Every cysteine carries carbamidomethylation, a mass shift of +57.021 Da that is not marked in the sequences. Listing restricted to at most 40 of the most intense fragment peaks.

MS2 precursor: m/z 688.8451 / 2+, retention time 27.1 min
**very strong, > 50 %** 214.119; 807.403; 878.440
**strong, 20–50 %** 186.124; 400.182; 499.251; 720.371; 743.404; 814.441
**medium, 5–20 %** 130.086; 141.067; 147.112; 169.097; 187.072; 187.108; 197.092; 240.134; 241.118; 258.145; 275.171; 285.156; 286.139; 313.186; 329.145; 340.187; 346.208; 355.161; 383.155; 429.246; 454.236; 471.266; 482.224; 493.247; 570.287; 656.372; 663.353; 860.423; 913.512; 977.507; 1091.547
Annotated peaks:
147.112 → y1 +K
275.171 → y2 +Q
346.208 → y3 +A
493.247 → y4 +M(+15.99)
663.353 → y6 +GL
720.371 → y7 +G
807.403 → y8 +S
878.440 → y9 +A
977.507 → y10 +V
1091.547 → y11 +N
187.072 → b2 +AD
286.139 → b3 +V
400.182 → b4 +N
499.251 → b5 +V
570.287 → b6 +A
130.086 → y1-17
429.246 → y4-64
656.372 → y7-64
743.404 → y8-64
814.441 → y9-64
860.423 → y9-18
913.512 → y10-64
383.155 → b4-17
482.224 → b5-17
258.145 → a3
186.124 → VN-28 internal
214.119 → VN internal
285.156 → NVA internal
313.186 → VNV internal
329.145 → DVN internal
Possible sequences:
1. ADVNVASGGLM(+15.99)AQK [99%]
Chemical formula: C56H97N17O21S
Error: -0.7 ppm
Intensity explained: 88%
Bond coverage: 11 of 13
Measured neutral mass: 1375.676 Da
Stretches of unproven order: A1-D2, G9-L10

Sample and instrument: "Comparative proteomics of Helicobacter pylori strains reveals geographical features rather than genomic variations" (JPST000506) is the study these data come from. The sample: organism: Helicobacter pylori. Protease used: trypsin.